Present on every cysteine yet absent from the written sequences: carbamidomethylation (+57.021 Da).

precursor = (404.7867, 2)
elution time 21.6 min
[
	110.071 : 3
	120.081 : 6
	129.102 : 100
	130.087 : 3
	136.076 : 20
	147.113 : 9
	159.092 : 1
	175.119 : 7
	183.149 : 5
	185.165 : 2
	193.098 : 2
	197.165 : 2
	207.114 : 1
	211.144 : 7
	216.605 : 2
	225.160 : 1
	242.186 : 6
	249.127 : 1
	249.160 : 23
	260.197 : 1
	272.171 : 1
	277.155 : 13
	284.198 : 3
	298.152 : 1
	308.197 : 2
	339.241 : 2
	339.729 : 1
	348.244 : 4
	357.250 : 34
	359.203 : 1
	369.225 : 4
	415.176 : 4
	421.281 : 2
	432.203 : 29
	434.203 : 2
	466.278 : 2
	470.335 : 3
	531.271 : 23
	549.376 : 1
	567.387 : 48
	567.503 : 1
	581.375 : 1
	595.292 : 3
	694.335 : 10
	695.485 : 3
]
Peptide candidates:
#1 IKPLPIK: 50%
#2 LKPIPLK: 50%
The I/L forms fit the peaks equally well.
Measured neutral mass: 807.559 Da
Peak identities for the leading candidate:
129.102  y1-18
130.087  y1-17
147.113  y1
225.160  b2-17
242.186  b2
260.197  y2
284.198  y5^2
308.197  internal PLP
339.241  b3
339.729  y6-17^2
348.244  y6^2
357.250  y3
421.281  internal PLPI
470.335  y4
549.376  b5
567.387  y5
695.485  y6

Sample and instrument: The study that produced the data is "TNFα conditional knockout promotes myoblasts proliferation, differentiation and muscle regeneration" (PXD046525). This one is from Mus musculus. Recorded for this sample: material: primary myoblasts; genotype: floxed control (Tnf flox); time: 2 days differentiation; extract: nuclear protein fraction. Digestion was done with trypsin. Instrument = Orbitrap Exploris 480; fragmentation = HCD.